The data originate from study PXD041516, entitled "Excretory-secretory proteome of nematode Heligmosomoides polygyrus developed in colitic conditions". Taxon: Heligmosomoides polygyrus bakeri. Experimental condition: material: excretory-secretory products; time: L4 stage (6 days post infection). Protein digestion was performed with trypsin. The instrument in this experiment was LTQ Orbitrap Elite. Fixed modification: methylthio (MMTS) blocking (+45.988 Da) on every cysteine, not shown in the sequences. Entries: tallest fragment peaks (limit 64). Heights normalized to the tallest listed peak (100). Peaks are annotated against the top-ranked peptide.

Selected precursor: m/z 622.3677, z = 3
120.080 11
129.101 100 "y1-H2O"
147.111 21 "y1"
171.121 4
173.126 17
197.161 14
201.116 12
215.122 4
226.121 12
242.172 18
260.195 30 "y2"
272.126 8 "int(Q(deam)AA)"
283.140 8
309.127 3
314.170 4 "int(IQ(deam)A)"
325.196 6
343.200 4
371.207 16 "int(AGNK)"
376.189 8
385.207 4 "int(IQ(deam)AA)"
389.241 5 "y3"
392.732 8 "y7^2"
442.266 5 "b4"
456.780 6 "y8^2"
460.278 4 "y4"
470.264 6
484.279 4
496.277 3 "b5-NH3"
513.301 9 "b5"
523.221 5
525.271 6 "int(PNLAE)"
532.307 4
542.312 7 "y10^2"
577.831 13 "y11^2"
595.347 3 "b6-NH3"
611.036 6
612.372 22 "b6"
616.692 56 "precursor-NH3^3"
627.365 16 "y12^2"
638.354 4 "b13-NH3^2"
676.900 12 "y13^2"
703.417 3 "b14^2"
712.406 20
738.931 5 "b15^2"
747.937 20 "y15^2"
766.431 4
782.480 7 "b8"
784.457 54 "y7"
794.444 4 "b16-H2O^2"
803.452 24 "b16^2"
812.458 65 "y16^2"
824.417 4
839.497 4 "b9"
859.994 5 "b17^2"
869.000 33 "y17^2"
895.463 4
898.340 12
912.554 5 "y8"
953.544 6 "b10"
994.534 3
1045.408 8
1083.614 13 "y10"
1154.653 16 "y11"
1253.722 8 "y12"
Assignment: KIQ(deam)AAVVAGNKPNLAELK
Confidence: high, 99%
Other contenders: n/a
Chemical formula: C83H145N23O25 | Calculated mass: 1864.0782 Da | Mass error: +1.6 ppm | Backbone bonds with an ion: 15 of 17 | Organism: Heligmosomoides polygyrus | Measured neutral mass: 1864.081 Da